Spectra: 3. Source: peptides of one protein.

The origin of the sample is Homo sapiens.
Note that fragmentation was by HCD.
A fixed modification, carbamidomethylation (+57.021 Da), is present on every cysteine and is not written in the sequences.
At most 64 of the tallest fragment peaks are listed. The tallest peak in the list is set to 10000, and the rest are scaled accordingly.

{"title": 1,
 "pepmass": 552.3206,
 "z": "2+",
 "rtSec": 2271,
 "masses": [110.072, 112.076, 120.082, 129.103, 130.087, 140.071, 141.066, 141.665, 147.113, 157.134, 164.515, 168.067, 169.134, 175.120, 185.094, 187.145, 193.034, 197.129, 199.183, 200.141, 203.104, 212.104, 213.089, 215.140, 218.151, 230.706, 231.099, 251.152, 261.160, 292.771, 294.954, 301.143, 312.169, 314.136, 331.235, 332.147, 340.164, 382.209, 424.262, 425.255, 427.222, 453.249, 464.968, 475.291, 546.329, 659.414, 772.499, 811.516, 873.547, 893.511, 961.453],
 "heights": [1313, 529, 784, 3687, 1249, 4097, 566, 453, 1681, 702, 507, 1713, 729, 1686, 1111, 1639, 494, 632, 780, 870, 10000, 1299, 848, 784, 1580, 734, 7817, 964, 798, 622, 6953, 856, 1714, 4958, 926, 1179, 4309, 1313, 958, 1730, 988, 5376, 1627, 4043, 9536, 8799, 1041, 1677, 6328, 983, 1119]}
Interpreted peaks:
| m/z | ion |
|---|---|
| 129.10 | y1-18 |
| 130.09 | y1-17 |
| 147.11 | y1 |
| 187.15 | int TL-28 |
| 197.13 | int TL-18 |
| 200.14 | y2-18 |
| 203.10 | a2 |
| 213.09 | b2-18 |
| 215.14 | int TL |
| 218.15 | y2 |
| 231.10 | b2 |
| 314.14 | b3-18 |
| 331.24 | y3 |
| 332.15 | b3 |
| 427.22 | b4-18 |
| 475.29 | y5 |
| 546.33 | y6 |
| 659.41 | y7 |
| 772.50 | y8 |
| 873.55 | y9 |
Sequence: TETLLAGSLAK
Conf.: high, 99%

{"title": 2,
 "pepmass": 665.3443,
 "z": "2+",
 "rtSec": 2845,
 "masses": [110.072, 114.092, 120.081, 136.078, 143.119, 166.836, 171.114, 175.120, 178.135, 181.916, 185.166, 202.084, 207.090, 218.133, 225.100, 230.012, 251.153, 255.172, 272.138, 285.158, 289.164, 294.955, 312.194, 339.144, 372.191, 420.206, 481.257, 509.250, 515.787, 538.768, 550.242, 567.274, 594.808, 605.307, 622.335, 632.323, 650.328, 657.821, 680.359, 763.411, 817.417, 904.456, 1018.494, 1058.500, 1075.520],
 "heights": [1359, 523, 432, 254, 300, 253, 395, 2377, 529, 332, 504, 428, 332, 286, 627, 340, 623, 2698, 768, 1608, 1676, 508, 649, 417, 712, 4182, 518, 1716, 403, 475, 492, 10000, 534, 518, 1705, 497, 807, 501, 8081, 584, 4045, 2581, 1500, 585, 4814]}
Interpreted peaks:
| m/z | ion |
|---|---|
| 110.07 | immonium H |
| 114.09 | a1 |
| 120.08 | immonium F |
| 143.12 | int LG-28 |
| 171.11 | int LG |
| 175.12 | y1 |
| 202.08 | int NS |
| 207.09 | int SH-18 |
| 225.10 | int SH |
| 251.15 | int HL |
| 255.17 | b2 |
| 272.14 | y2-17 |
| 285.16 | int LGN |
| 289.16 | y2 |
| 312.19 | b3 |
| 339.14 | int NSH |
| 372.19 | int LGNS |
| 420.21 | y3 |
| 550.24 | y4-17 |
| 567.27 | y4 |
| 594.81 | y10^2+ |
| 622.34 | a6 |
| 632.32 | b6-18 |
| 650.33 | b6 |
| 680.36 | y5 |
| 763.41 | b7 |
| 817.42 | y6 |
| 904.46 | y7 |
| 1018.49 | y8 |
| 1058.50 | y9-17 |
| 1075.52 | y9 |
Sequence: (+42.01)-VLGNSHLFMNR
Conf.: high, 99%

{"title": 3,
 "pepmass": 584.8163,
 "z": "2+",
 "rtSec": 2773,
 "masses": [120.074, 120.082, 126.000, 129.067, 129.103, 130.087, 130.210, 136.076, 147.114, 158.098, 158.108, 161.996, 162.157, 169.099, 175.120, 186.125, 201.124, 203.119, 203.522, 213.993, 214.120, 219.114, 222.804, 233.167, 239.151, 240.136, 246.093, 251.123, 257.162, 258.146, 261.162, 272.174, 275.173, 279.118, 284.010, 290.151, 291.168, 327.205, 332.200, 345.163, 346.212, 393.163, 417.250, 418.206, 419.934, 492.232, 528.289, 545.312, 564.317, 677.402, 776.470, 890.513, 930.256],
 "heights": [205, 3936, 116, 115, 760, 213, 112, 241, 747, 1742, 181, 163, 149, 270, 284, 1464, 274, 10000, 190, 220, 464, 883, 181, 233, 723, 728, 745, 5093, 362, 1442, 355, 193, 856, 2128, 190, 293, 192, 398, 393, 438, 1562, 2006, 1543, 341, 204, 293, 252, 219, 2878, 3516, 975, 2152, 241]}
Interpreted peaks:
| m/z | ion |
|---|---|
| 120.08 | immonium F |
| 129.10 | y1-18 |
| 130.09 | y1-17 |
| 147.11 | y1 |
| 186.13 | int NV-28 |
| 214.12 | int NV |
| 219.11 | int FA |
| 233.17 | int IF-28 |
| 246.09 | int MN |
| 251.12 | a2 |
| 257.16 | y2-18 |
| 258.15 | y2-17 |
| 261.16 | int IF |
| 275.17 | y2 |
| 279.12 | b2 |
| 290.15 | int FAA |
| 327.21 | int NVI |
| 332.20 | int IFA |
| 345.16 | int MNV |
| 346.21 | y3 |
| 393.16 | b3 |
| 417.25 | y4 |
| 492.23 | b4 |
| 564.32 | y5 |
| 677.40 | y6 |
| 776.47 | y7 |
| 890.51 | y8 |
Sequence: FMNVIFAAQK
Conf.: high, 99%

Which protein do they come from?
General transcription factor IIH subunit 3 (GTF2H3, Q13889).

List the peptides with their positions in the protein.
VLGNSHLFMNR (43-53), TETLLAGSLAK (129-139), FMNVIFAAQK (177-186).

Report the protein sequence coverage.
They account for 32 of the protein's 308 residues (10%).